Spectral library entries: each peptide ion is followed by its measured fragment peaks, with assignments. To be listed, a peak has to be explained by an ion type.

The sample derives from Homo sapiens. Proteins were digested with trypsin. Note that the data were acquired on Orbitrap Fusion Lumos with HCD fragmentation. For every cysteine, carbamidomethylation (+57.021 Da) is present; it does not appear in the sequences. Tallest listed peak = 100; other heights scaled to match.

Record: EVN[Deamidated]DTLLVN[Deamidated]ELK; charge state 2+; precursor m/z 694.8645
129.103 | 11 y1-H2O+
147.114 | 14 y1+
201.124 | 100 a2+
211.109 | 24 b2-H2O+
229.120 | 11 b2+
245.078 | 10 N[Deamidated]E internal
260.198 | 31 y2+
314.100 | 19 N[Deamidated]DT-H2O internal
326.137 | 14 b3-H2O+
332.111 | 18 N[Deamidated]DT internal
371.231 | 12 y3-H2O+
389.242 | 22 y3+
445.196 | 13 N[Deamidated]DTL internal
457.232 | 9 LVN[Deamidated]E internal
504.270 | 87 y4+
542.213 | 38 b5-H2O+
603.338 | 62 y5+
673.305 | 11 b6+
716.424 | 65 y6+
829.508 | 37 y7+
930.555 | 23 y8+
1045.582 | 16 y9+
1160.609 | 51 y10+
ID confidence: confident, 99%